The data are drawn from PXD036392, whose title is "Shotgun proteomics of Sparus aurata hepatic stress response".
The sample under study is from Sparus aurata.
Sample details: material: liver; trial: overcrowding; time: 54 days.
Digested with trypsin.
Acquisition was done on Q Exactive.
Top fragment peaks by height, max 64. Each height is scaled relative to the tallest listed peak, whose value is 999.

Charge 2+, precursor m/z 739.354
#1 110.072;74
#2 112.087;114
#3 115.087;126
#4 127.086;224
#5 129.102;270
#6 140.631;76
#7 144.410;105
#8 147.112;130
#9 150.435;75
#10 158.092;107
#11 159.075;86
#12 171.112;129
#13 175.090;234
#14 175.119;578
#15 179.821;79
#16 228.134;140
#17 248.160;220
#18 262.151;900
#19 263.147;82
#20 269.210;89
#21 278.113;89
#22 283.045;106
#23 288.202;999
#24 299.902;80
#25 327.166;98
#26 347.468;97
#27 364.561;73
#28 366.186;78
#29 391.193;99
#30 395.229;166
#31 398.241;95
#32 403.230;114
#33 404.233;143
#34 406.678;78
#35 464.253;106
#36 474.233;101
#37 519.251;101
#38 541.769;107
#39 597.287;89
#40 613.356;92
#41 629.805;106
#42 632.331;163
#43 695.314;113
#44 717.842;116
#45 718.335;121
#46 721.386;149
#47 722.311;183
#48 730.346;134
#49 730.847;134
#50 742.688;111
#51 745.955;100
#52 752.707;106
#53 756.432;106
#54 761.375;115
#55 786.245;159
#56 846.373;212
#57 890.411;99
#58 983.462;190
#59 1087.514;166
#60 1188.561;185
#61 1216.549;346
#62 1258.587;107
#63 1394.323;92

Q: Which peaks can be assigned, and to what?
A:
112.09	immonium R-NH3
158.09	y1-NH3+
175.09	a2+
175.12	y1+
262.15	y2+
391.19	y3+
519.25	y4+
629.81	y11-NH3++
632.33	y5+
695.31	y12-NH3++
730.35	precursor-H2O++
730.85	precursor-NH3++
761.38	y6+
846.37	b8+
890.41	y7+
1087.51	b10+
1188.56	a11+
1216.55	b11+
1258.59	y11-NH3+

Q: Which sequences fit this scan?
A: AMGTAREELQESR (0.99)

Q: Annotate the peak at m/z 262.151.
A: At m/z 262.151: y2+, corresponding to the last 2 residues (SR), charge 1+.